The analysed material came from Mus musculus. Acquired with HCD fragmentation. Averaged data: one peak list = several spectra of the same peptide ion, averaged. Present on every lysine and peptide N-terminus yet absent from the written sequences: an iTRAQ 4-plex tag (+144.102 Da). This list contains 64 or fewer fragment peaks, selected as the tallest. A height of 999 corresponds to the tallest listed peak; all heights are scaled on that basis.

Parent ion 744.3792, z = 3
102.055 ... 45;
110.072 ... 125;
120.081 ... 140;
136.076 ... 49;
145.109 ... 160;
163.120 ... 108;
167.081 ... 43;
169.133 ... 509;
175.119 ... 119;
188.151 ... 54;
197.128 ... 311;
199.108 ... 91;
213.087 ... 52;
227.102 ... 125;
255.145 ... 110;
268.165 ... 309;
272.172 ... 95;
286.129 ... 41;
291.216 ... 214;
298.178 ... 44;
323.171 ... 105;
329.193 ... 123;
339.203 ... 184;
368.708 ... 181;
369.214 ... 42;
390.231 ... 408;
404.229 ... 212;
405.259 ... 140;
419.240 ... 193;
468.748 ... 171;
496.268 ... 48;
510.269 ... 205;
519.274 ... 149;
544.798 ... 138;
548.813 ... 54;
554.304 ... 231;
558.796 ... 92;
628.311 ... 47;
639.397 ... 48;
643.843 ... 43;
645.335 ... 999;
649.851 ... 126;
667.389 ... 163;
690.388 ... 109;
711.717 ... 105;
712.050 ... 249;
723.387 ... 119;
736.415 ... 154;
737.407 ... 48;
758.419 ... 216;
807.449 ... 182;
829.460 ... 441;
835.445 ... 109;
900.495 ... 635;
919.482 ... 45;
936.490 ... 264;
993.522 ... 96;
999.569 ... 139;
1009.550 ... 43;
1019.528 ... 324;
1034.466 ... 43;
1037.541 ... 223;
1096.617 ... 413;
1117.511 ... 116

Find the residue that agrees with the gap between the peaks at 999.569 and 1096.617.
Peak-to-peak difference 97.048; matches proline (P), residue mass 97.053.

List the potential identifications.
PSPQLS[Phospho]AETPVAALPEFPR
Certainty: 99%

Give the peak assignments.
102.055 = imm. E | 120.081 = imm. F | 145.109 = intact tag | 169.133 = internal PV-CO | 175.119 = y1 | 197.128 = internal PV | 199.108 = internal TP | 227.102 = internal PE | 255.145 = y2-NH3 | 268.165 = internal PVA | 272.172 = y2 | 298.178 = internal TPV | 323.171 = y5²⁺ | 329.193 = b2 | 339.203 = internal PQL | 369.214 = internal TPVA | 419.240 = y3 | 548.813 = y10²⁺ | 554.304 = b4 | 628.311 = y5-NH3 | 639.397 = a5 | 645.335 = y5 | 667.389 = b5 | 711.717 = parent-H3PO4³⁺ | 712.050 = parent-H3PO4³⁺ isotope | 736.415 = b6-H3PO4 | 737.407 = b6-H3PO4 isotope | 758.419 = y6 | 807.449 = b7-H3PO4 | 829.460 = y7 | 900.495 = y8 | 936.490 = b8-H3PO4 | 999.569 = y9 | 1034.466 = b8 | 1037.541 = b9-H3PO4 | 1096.617 = y10 | 1117.511 = b9-H2O

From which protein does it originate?
Tensin-1 (Tns1, E9Q0S6), residues 846 to 864.